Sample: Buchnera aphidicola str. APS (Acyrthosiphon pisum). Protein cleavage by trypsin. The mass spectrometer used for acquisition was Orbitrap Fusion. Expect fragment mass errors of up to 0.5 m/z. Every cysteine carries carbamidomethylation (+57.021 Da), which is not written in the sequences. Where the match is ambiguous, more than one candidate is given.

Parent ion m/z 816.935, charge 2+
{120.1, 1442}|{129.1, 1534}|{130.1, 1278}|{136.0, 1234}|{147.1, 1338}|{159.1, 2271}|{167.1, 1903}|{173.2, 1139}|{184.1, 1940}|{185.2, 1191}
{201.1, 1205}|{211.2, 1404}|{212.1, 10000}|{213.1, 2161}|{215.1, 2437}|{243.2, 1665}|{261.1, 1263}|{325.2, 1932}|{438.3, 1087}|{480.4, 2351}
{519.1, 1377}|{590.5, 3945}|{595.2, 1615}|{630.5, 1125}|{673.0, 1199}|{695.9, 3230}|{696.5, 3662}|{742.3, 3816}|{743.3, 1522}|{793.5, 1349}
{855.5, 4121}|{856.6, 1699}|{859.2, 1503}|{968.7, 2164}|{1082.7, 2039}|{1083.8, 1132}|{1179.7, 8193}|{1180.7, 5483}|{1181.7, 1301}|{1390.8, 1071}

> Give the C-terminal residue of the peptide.
It is lysine (K).

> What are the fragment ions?
147.1 → y1
480.4 → y4
742.3 → y6
855.5 → y7
968.7 → y8
1082.7 → y9
1179.7 → y10
590.5 → y10(2+)
1390.8 → y12
695.9 → y12(2+)
243.2 → b2
129.1 → y1-18
215.1 → a2
120.1 → imm(F)
743.3 → y6 13C
856.6 → y7 13C
1083.8 → y9 13C
1180.7 → y10 13C

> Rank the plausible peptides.
1) LEPNPNIIFDFSVK: almost certain, 99%